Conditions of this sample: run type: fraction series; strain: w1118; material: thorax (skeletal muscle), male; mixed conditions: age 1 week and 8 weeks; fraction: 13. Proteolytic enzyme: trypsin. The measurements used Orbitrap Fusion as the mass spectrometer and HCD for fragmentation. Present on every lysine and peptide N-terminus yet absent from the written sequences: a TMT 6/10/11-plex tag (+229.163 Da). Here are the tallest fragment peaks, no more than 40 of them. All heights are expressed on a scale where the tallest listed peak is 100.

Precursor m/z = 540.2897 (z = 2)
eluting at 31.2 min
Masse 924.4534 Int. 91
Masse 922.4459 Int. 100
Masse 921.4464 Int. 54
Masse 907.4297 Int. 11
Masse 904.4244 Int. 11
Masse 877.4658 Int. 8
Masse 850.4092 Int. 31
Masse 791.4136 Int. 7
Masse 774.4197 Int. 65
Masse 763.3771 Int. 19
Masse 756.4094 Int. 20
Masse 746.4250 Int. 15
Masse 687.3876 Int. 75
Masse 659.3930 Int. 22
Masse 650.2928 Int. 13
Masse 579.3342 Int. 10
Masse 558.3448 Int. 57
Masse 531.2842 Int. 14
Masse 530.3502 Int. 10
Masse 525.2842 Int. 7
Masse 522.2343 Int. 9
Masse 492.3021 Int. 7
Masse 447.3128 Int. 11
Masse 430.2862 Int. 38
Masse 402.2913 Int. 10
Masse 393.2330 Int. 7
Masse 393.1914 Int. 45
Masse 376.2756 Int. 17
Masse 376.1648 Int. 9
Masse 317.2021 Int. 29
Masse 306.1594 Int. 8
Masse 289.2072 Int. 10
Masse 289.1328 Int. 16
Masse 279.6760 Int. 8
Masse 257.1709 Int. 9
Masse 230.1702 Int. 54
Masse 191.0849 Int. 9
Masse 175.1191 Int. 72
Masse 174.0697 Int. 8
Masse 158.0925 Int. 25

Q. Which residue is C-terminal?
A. The residue is arginine (R).

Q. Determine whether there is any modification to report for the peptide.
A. No, none.

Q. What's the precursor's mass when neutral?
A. 1078.565 Da; that is (m/z − 1.00728) times 2.

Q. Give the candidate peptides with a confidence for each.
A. SLQESMR
Confidence: 99%

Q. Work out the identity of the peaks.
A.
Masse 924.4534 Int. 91 ?
Masse 922.4459 Int. 100 ?
Masse 921.4464 Int. 54 ?
Masse 907.4297 Int. 11 ?
Masse 904.4244 Int. 11 ?
Masse 877.4658 Int. 8 ?
Masse 850.4092 Int. 31 ?
Masse 791.4136 Int. 7 ?
Masse 774.4197 Int. 65 b5+
Masse 763.3771 Int. 19 y6+
Masse 756.4094 Int. 20 b5-H2O+
Masse 746.4250 Int. 15 a5+
Masse 687.3876 Int. 75 b4+
Masse 659.3930 Int. 22 a4+
Masse 650.2928 Int. 13 y5+
Masse 579.3342 Int. 10 ?
Masse 558.3448 Int. 57 b3+
Masse 531.2842 Int. 14 precursor-H2O++
Masse 530.3502 Int. 10 a3+
Masse 525.2842 Int. 7 ?
Masse 522.2343 Int. 9 y4+
Masse 492.3021 Int. 7 ?
Masse 447.3128 Int. 11 ?
Masse 430.2862 Int. 38 b2+
Masse 402.2913 Int. 10 a2+
Masse 393.2330 Int. 7 ?
Masse 393.1914 Int. 45 y3+
Masse 376.2756 Int. 17 ?
Masse 376.1648 Int. 9 y3-NH3+
Masse 317.2021 Int. 29 b1+
Masse 306.1594 Int. 8 y2+
Masse 289.2072 Int. 10 a1+
Masse 289.1328 Int. 16 y2-NH3+
Masse 279.6760 Int. 8 ?
Masse 257.1709 Int. 9 ?
Masse 230.1702 Int. 54 tag ion
Masse 191.0849 Int. 9 ?
Masse 175.1191 Int. 72 y1+
Masse 174.0697 Int. 8 ?
Masse 158.0925 Int. 25 y1-NH3+